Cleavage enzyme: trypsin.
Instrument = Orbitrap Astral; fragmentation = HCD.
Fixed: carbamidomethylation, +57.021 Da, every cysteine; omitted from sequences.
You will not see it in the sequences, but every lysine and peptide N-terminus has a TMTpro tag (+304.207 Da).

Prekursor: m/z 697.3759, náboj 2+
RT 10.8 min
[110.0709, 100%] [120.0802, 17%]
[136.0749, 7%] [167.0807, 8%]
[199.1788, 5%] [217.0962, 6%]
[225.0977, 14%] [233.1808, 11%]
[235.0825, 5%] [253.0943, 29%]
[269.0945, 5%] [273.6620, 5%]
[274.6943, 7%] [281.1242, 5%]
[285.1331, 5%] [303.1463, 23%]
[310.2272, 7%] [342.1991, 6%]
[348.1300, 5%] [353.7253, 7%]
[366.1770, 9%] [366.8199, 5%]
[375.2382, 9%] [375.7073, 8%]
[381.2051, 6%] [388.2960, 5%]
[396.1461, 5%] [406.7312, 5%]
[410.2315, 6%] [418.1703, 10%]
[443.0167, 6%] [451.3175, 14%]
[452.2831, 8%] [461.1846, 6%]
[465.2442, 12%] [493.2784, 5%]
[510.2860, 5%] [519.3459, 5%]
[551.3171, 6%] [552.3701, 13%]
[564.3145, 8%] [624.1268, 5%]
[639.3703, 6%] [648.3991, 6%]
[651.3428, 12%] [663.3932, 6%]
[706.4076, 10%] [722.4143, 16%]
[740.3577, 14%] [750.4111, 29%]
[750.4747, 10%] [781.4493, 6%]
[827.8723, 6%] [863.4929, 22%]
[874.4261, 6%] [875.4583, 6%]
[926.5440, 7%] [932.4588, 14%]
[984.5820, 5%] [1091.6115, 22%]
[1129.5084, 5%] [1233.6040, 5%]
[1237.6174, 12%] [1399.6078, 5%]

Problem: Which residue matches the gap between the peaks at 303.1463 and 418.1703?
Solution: For a gap of 115.0240, the match is aspartate (D), with residue mass 115.0269.

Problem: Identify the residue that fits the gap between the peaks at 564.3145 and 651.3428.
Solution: Gap of 87.0283 observed, consistent with residue mass 87.0320 for serine (S).

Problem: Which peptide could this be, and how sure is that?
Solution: CVSVLIDHF
Confidence: confident, 99%

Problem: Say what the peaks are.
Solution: {"110.0709": "H immonium", "750.4111": "b4", "303.1463": "y2", "863.4929": "b5", "1091.6115": "b7", "120.0802": "F immonium", "722.4143": "a4", "651.3428": "b3", "465.2442": "b1", "418.1703": "y3", "366.1770": "internal-IDH", "564.3145": "b2", "342.1991": "internal-LID", "285.1331": "y2-H2O"}